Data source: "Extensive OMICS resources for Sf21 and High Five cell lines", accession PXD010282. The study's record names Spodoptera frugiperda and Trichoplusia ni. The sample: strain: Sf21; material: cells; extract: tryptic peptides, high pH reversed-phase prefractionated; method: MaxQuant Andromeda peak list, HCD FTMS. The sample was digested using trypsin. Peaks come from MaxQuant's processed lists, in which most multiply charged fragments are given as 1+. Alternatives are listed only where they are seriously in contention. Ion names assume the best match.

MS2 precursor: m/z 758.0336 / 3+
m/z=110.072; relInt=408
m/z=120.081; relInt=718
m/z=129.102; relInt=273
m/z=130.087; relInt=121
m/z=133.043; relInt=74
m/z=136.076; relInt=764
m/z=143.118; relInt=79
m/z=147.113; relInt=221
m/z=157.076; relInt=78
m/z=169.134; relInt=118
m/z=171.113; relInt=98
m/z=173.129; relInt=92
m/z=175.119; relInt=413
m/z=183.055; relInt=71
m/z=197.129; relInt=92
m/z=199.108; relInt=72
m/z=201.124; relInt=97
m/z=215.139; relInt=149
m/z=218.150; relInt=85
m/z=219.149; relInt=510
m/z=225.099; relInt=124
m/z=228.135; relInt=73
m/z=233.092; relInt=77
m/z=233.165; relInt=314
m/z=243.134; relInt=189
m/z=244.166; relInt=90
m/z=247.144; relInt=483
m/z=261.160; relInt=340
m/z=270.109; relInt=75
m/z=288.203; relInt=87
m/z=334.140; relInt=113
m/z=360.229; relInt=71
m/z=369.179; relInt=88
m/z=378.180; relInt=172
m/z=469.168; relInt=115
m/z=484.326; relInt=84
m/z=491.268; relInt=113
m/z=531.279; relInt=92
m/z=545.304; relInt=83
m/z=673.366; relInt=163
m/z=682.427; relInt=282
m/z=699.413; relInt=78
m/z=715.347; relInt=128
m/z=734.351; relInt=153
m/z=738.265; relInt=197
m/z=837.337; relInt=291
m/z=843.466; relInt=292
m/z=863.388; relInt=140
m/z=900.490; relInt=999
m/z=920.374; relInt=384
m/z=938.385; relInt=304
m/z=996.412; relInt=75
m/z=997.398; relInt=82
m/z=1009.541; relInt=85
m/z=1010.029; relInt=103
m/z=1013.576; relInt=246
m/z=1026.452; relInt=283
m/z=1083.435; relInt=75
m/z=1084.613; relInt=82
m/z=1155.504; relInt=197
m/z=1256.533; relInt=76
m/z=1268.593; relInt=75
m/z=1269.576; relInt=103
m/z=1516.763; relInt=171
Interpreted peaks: y1 +R 175.119; y2 +I 288.203; y4 +EQ 545.304; y5 +Q 673.366; y7 +GL 843.466; y8 +G 900.490; y9 +I 1013.576; y10 +A 1084.613; b2 +SH 225.099; b4 +ED 469.168; b7 +PGD 738.265; b8 +V 837.337; b9 +T 938.385; b9-18 920.374; b10-18 1083.435; internal IG-28 143.118; internal IG 171.113; internal VT-28 173.129; internal VT 201.124; internal IGG 228.135; internal DPG 270.109; internal PGDV 369.179; imm H 110.072; imm Y 136.076
Interpretation: SHEDPGDVTYSAIGGLQEQIR
Confidence: very strong, 99%
PTMs: none
Monoisotopic mass: 2271.0768 Da
Precursor error: +1.0 ppm
Matched intensity: 45%
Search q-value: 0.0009
Observed mass: 2271.079 Da